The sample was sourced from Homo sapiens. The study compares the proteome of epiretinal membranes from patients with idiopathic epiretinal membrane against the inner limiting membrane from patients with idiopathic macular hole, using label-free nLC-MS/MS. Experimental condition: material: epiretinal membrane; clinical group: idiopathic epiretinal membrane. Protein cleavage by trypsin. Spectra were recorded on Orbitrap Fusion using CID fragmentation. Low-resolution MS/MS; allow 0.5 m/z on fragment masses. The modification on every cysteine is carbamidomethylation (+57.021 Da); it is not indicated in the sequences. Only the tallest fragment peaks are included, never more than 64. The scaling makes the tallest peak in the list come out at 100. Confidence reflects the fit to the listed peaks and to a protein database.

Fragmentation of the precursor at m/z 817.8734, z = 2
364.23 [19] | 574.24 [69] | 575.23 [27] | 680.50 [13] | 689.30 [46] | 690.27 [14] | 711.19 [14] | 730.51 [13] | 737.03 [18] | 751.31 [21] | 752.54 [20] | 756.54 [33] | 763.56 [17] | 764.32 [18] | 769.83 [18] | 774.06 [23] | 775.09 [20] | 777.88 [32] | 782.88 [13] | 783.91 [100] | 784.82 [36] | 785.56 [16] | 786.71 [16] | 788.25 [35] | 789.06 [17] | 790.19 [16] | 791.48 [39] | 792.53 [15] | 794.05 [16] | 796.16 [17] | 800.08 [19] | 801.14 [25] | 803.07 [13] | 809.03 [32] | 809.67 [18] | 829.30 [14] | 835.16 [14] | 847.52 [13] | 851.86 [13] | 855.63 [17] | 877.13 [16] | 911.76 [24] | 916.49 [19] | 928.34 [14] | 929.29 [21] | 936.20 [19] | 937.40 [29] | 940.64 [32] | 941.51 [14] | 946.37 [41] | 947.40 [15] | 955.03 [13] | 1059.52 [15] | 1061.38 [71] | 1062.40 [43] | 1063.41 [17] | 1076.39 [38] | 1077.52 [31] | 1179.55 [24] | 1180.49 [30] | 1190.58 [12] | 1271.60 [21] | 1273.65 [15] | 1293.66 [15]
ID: SPCTLCQVDPICGK [99%]
Mods: only the fixed ones
Formula: C66H111N19O23S3
Precursor mass error: +3.7 ppm
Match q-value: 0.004
Observed mass: 1633.732 Da
Peptide ends: one end was not made by the enzyme
Residues whose order the peaks leave open: S1-L5, P10-I11, C12-K14
Assigned peaks:
- 364.23: y3
- 574.24: y5
- 575.23: y5 13C
- 689.30: y6
- 690.27: y6 13C
- 788.25: y7
- 789.06: y7 13C
- 809.03: precursor-H2O(2+)
- 829.30: b7-H2O
- 916.49: y8
- 928.34: b8-H2O
- 929.29: b8-NH3
- 946.37: b8
- 947.40: b8 13C
- 1061.38: b9
- 1062.40: b9 13C
- 1076.39: y9
- 1077.52: y9 13C
- 1271.60: b11